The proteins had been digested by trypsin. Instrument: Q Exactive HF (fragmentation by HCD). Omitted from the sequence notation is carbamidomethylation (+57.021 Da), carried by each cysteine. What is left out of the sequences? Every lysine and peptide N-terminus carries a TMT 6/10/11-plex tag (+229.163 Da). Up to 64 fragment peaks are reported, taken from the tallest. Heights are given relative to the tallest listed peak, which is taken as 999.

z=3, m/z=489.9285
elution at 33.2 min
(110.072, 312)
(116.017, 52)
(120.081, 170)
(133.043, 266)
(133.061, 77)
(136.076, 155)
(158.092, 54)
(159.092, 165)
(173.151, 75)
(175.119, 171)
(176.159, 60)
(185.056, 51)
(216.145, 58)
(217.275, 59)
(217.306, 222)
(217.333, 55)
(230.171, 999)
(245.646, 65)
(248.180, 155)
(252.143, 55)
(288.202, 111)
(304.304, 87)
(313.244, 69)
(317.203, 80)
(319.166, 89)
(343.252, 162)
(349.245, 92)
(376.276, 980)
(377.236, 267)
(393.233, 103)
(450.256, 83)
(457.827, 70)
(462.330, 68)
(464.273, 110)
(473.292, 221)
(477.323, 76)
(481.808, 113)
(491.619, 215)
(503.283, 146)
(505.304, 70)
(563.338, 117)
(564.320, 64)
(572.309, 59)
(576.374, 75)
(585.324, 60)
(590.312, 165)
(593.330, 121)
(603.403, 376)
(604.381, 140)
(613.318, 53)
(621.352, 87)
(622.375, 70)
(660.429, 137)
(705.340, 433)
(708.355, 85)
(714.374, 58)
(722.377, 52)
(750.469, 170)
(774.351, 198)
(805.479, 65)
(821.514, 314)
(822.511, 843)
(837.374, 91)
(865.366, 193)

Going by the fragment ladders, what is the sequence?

The neutral mass of the precursor (m/z 489.9285, 3+) is 1466.764 Da.

b series from the N-terminal end, starting value H+ (1.007):
b1 317.203: +316.196 = S with the terminal +229.16
b2 503.283: +186.080 = W
b3 590.312: +87.029 = S
b4 705.340: +115.028 = D
b5 865.366: +160.026 = C(+57.02)
What remains between the final b ion and the whole peptide (MH+, less water)? 584.39 = an open gap

From these steps alone: SWSDC{584.39}.

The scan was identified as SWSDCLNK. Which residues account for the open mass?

LNK(tmt) weighs 584.385, for the gap of 584.39.
Peptide mass: 1466.759 Da (calculated).

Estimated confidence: 98%
Fragment ions: cleaved tag (230.171), y1+ (376.276), b4+ (705.340), y3+ (603.403), immonium C(cam) (133.043), y2-NH3+ (473.292), b5+ (865.366), immonium W (159.092), b3+ (590.312), b2+ (503.283), a5+ (837.374), b1+ (317.203), b3-H2O+ (572.309)